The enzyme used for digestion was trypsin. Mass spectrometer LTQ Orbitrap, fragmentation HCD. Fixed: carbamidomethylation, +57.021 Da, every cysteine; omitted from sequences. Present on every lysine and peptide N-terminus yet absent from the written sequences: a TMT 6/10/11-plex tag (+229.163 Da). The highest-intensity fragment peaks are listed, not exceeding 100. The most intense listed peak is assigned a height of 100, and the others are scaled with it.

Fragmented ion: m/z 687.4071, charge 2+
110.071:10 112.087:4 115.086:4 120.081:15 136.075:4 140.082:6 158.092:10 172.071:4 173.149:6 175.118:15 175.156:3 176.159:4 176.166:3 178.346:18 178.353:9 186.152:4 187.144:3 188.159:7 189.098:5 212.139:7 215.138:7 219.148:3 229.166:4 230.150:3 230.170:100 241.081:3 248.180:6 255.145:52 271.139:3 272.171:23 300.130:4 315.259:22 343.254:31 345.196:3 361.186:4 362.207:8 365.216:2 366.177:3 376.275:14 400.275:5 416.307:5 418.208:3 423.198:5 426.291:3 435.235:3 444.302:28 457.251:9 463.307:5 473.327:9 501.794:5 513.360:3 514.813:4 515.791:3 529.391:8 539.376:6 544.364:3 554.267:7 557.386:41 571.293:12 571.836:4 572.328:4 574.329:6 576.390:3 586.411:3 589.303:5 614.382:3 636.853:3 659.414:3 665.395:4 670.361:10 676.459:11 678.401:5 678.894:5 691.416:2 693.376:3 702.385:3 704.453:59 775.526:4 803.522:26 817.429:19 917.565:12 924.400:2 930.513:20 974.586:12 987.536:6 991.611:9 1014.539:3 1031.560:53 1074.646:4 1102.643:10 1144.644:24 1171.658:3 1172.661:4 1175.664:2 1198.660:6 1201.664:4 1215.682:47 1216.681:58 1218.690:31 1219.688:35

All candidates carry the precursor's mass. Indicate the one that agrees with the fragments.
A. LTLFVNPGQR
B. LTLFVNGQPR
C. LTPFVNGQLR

LTLFVNGQPR, listed as B.

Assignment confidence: confident
Ions assigned: 230.170 whole tag | 704.453 b4 | 1031.560 y9 | 255.145 y2-NH3 | 557.386 b3 | 343.254 b1 | 444.302 b2 | 803.522 b5 | 272.171 y2 | 315.259 a1 | 930.513 y8 | 817.429 y7 | 175.118 y1 | 120.081 Imm-F | 974.586 b7 | 917.565 b6 | 571.293 y5 | 676.459 a4 | 1102.643 b8 | 158.092 y1-NH3 | 670.361 y6 | 457.251 y4 | 529.391 a3 | 362.207 int TLF | 554.267 y5-NH3 | 215.138 int TL | 539.376 b3-H2O | 678.401 p-H2O++ | 678.894 p-NH3++ | 416.307 a2 | 300.130 int NGQ | 172.071 int NG | 112.087 Imm-R-NH3 | 1074.646 a8 | 361.186 int FVN | 775.526 a5 | 418.208 int FVNG | 426.291 b2-H2O | 187.144 int TL-CO | 1014.539 y9-NH3 | 271.139 int VNG